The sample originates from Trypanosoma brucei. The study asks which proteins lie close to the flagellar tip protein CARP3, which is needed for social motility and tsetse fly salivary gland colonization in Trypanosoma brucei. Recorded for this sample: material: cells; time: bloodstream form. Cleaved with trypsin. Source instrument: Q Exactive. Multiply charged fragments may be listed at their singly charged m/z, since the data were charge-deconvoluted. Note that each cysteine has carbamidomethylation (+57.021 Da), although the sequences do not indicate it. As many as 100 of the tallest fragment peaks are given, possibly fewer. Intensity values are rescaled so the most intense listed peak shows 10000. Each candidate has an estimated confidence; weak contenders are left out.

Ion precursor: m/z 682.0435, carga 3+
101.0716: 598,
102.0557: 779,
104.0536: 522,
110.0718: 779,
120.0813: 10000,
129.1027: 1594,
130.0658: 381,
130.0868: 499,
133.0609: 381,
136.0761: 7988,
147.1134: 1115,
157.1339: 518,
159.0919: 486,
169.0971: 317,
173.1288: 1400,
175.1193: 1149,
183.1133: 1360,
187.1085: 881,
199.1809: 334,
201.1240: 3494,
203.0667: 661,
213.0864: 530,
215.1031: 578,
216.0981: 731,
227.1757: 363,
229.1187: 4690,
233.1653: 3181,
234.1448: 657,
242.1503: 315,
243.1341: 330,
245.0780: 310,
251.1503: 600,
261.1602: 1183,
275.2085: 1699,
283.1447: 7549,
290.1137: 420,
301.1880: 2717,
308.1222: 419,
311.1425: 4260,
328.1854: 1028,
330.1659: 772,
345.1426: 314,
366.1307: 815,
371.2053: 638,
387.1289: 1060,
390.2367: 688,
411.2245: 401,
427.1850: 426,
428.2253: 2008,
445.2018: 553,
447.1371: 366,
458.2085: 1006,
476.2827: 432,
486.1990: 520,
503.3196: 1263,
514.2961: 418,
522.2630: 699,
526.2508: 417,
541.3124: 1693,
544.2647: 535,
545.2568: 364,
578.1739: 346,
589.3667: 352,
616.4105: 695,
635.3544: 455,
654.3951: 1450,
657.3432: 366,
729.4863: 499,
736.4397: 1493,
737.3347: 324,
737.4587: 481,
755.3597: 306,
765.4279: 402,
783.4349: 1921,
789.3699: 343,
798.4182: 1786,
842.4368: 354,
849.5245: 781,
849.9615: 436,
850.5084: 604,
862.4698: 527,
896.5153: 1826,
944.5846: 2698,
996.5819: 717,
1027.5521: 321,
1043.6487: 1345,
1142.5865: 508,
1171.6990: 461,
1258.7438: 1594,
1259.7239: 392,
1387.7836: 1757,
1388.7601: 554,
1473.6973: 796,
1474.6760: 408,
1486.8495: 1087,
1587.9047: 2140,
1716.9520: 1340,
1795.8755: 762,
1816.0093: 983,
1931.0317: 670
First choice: LDVETVESQVSQLILDKK, 99%
Modified residues: none | Molecular formula: C89H154N22O32 | Calculated mass: 2043.1100 Da | Error: -0.6 ppm | Matched intensity: 30% | Cleavages seen: 16 of 17 | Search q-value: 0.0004 | Observed mass: 2043.109 Da
Fragment matches: immonium Q 101.0716, immonium E 102.0557, y1-H2O 129.1027, y1-NH3 130.0868, y1 147.1134, y3-NH3^2+ 187.1085, a2 201.1240, b2 229.1187, y2 275.2085, b3 328.1854, int VET 330.1659, int ESQ 345.1426, y3 390.2367, y4 503.3196, y5 616.4105, b6 657.3432, y6 729.4863, y15-H2O^2+ 849.9615, y8 944.5846, y9 1043.6487, y10 1171.6990, y11 1258.7438, y12 1387.7836, y13 1486.8495, y14 1587.9047, y15 1716.9520, y16 1816.0093, y17 1931.0317